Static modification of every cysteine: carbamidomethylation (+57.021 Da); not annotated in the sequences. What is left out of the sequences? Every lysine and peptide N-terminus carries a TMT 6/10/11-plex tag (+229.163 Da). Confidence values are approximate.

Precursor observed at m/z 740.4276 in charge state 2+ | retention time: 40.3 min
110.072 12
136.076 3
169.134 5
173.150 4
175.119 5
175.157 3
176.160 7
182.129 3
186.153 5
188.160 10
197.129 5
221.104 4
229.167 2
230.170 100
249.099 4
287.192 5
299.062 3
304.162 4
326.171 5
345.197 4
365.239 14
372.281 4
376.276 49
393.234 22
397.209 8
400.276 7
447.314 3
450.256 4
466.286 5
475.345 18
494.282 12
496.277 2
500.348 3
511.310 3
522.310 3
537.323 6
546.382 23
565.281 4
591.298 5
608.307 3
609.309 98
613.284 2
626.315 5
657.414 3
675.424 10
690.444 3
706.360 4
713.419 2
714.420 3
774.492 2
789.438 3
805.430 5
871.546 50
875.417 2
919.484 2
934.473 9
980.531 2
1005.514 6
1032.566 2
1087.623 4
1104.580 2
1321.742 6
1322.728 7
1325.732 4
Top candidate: YTDPVEAVK (confidence 99%)
Modifications: only the fixed ones | Calculated mass: 1478.8386 Da | Matched intensity: 75% | Precursor neutral mass: 1478.841 Da | Termini: one end was not made by the enzyme | Stretches of unproven order: none
Explained peaks:
136.076 → Imm-Y
169.134 → internal PV-CO
197.129 → internal PV
230.170 → tag ion
326.171 → internal PVE
365.239 → a1+
376.276 → y1+
393.234 → b1+
397.209 → internal PVEA
466.286 → a2+
475.345 → y2+
494.282 → b2+
496.277 → internal PVEAV
546.382 → y3+
591.298 → b3-H2O+
609.309 → b3+
657.414 → y4-H2O+
675.424 → y4+
706.360 → b4+
774.492 → y5+
805.430 → b5+
871.546 → y6+
934.473 → b6+
1005.514 → b7+
1087.623 → y8+
1104.580 → b8+

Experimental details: Source species: Mus musculus. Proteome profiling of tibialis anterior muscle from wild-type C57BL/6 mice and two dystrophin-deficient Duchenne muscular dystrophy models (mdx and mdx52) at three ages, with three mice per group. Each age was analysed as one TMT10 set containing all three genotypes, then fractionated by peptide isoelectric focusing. Proteins were subjected to digestion with trypsin. The peptide ions were fragmented by HCD; the mass spectrometer was Q Exactive.